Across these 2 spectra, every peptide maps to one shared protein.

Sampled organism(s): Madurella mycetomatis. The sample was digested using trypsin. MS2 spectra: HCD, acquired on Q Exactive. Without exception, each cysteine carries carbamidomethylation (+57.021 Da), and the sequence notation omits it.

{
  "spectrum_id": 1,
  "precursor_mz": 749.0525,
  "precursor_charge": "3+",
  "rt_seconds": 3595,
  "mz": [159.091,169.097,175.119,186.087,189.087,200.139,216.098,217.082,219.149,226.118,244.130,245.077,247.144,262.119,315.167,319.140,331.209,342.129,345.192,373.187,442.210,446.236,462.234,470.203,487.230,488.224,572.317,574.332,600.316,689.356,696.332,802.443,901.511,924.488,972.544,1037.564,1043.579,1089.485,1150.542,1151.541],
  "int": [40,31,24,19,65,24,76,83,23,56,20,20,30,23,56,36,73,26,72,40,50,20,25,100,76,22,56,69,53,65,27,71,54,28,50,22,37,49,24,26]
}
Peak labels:
| m/z | ion |
|---|---|
| 331.21 | y3 |
| 802.44 | y7 |
| 574.33 | y5 |
| 689.36 | y6 |
| 226.12 | b2-H2O |
| 901.51 | y8 |
| 972.54 | y9 |
| 1089.49 | b9 |
| 159.09 | imm(W) |
| 1043.58 | y10 |
| 175.12 | y1 |
| 244.13 | b2 |
| 446.24 | y4 |
Top hit: KDSLWQSEDLAAVIDKDVGR - 99%

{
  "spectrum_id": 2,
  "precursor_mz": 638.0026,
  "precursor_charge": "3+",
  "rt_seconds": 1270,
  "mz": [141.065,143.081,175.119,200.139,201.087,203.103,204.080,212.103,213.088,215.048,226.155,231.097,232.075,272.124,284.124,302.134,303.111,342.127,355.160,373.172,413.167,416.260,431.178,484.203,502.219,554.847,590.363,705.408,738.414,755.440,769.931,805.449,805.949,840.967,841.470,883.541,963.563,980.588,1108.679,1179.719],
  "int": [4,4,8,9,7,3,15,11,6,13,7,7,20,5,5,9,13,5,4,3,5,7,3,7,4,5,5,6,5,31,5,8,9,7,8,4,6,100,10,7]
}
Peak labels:
| m/z | ion |
|---|---|
| 980.59 | y8 |
| 755.44 | y6 |
| 232.08 | b2 |
| 204.08 | a2 |
| 303.11 | b3 |
| 1108.68 | y9 |
| 200.14 | int. AK |
| 805.95 | y14++ M+1 |
| 302.13 | int. AET |
| 841.47 | y15++ M+1 |
| 175.12 | y1 |
| 805.45 | y14++ |
| 226.16 | int. KP |
| 416.26 | y3 |
| 231.10 | int. ET |
| 1179.72 | y10 |
| 840.97 | y15++ |
| 201.09 | int. AE |
| 705.41 | y12++ |
| 213.09 | int. ET-H2O |
| 963.56 | y8-NH3 |
| 769.93 | y13++ |
| 554.85 | y9++ |
| 284.12 | int. AET-H2O |
| 272.12 | int. AAE |
| 738.41 | y6-NH3 |
| 590.36 | y10++ |
| 883.54 | y7 |
| 143.08 | int. AA |
| 373.17 | int. AAET |
| 203.10 | int. ET-CO |
| 431.18 | int. AETE |
Top hit: ACAAETEAKPKPLELQR - 99%

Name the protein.
Fatty acid synthase subunit beta (MMYC01_208574, A0A175W241).